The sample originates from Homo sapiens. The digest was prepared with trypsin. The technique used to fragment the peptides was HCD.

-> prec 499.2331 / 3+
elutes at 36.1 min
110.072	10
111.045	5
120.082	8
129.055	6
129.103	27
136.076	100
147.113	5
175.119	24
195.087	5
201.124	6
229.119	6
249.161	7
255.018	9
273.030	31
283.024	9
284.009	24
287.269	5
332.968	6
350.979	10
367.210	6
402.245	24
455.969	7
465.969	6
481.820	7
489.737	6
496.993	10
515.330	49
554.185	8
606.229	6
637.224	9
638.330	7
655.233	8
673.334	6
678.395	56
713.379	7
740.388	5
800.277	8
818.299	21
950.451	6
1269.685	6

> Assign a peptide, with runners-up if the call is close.
  HGDEDTYYLQVR [very high, 99%]

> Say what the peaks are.
* 175.119 = y1
* 402.245 = y3
* 515.330 = y4
* 678.395 = y5
* 195.087 = b2
* 554.185 = b5
* 655.233 = b6
* 818.299 = b7
* 637.224 = b6-H2O
* 110.072 = Imm-H
* 136.076 = Imm-Y

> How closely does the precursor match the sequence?
The computed m/z is 499.2319; the error is therefore +2.4 ppm.

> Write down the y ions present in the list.
y1, y3, y4 and y5.